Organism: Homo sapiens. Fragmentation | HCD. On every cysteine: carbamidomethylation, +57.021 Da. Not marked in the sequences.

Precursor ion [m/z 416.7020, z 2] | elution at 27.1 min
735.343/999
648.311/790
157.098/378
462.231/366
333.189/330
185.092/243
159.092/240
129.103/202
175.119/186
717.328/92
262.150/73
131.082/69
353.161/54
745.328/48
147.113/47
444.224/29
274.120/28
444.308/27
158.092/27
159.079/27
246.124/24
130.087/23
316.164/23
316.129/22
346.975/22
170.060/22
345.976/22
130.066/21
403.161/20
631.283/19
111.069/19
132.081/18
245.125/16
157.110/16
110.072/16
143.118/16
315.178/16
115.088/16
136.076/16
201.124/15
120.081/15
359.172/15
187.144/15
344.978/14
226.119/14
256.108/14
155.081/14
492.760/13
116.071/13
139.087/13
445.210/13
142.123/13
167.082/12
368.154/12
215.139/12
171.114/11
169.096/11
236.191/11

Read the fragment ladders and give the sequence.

Given a precursor m/z of 416.7020 and a charge of 2+, the neutral mass equals 831.389 Da.

y series, read from the C-terminus, beginning at water plus a proton (19.018):
y1 175.119: +156.101 = R
y2 262.150: +87.031 = S
y3 333.189: +71.039 = A
y4 462.231: +129.042 = E
y5 648.311: +186.080 = W
y6 735.343: +87.032 = S
End of the y ladder to MH+: 97.05 = P

The match is PSWEASR (calculated mass 831.388 Da).

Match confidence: near certain, 99%
Fragment ions: a2 157.098, y1-H2O 157.110, y1-NH3 158.092, Imm-W 159.092, b2-H2O 167.082, y1 175.119, b2 185.092, y2-NH3 245.125, internal SW-CO 246.124, internal SW-H2O 256.108, y2 262.150, internal SW 274.120, y3-H2O 315.178, internal WE 316.129, y3-NH3 316.164, y3 333.189, b3-H2O 353.161, y6-H2O++ 359.172, internal SWE 403.161, y4-H2O 444.224, y4-NH3 445.210, y4 462.231, y5-NH3 631.283, y5 648.311, y6-H2O 717.328, y6 735.343